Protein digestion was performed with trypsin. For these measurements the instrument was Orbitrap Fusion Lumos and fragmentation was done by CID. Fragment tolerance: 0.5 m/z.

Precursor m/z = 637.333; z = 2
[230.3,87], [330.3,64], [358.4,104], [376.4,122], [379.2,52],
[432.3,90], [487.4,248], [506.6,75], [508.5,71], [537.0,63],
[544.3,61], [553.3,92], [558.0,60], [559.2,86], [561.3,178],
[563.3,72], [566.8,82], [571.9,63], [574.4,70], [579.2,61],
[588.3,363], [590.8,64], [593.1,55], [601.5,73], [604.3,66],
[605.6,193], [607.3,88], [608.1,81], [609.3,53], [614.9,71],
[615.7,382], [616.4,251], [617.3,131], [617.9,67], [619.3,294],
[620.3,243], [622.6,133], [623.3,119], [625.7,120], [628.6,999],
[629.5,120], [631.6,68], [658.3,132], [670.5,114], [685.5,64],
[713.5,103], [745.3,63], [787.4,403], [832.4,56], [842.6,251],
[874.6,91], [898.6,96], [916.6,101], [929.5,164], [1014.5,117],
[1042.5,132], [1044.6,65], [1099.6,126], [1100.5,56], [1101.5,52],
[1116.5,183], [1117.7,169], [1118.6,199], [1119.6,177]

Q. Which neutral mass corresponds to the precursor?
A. The m/z less the proton mass (1.00728), all multiplied by 2, is 1272.651 Da.

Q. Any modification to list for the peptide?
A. The answer is yes: a TMT 6/10/11-plex tag on the N-terminus.

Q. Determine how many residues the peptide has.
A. Residue count: 9.

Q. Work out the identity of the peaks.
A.
* 432.3 = y4
* 561.3 = y5 +E
* 787.4 = y7 +PE
* 916.6 = y8 +E
* 358.4 = b1 +[+229.1629]-Q
* 487.4 = b2 +E
* 713.5 = b4 +PE
* 842.6 = b5 +E
* 929.5 = b6 +S
* 1042.5 = b7 +L
* 1099.6 = b8 +G
* 544.3 = y5-NH3
* 330.3 = a1
* 685.5 = a4
* 628.6 = prec-H2O(2+)
* 1100.5 = b8 13C

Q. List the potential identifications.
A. [+229.1629]-QEPEESLGR
Match confidence: 0.99

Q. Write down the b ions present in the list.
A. b1, b2, b4, b5, b6, b7 and b8.

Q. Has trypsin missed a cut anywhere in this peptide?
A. No, none.

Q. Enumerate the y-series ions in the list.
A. y4, y5, y7 and y8.